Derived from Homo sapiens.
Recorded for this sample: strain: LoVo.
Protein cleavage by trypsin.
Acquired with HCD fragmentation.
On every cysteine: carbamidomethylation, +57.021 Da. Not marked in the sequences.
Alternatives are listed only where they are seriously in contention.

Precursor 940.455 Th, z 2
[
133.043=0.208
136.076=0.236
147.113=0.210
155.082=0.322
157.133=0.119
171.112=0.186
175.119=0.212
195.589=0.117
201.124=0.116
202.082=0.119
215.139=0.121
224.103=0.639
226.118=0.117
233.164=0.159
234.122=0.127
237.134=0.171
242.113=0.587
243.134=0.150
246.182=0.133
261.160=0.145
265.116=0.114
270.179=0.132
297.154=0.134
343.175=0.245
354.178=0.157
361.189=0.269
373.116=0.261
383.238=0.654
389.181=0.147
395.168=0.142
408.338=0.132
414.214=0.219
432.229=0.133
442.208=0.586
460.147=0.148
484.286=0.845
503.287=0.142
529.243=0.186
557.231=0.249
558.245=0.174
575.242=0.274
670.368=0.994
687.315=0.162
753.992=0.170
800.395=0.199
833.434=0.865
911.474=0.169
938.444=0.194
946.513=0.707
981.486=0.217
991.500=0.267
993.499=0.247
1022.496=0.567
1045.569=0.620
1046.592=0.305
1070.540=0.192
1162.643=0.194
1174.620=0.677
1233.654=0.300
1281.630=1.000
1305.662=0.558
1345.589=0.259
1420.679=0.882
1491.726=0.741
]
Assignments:
immonium Y 136.076
y1 147.113
b2 155.082
b3-H2O 224.103
int. HV 237.134
b3 242.113
y2 246.182
a4 361.189
y3 383.238
b4 389.181
b5-H2O 442.208
y4 484.286
b6-H2O 557.231
b6 575.242
y5 670.368
y6 833.434
y7 946.513
y8 1045.569
y9 1174.620
y10 1305.662
y11 1420.679
y12 1491.726
Candidates:
1. GPSFADMEVLYWTHVK [almost certain, 99%]
Theoretical neutral mass: 1878.8975 Da; Intensity explained: 57%; Bond coverage: 14 of 15; Source protein: Condensin-2 complex subunit H2 (NCAPH2, Q6IBW4); Protein positions: 383-398; Organism: Homo sapiens; Neutral mass: 1878.895 Da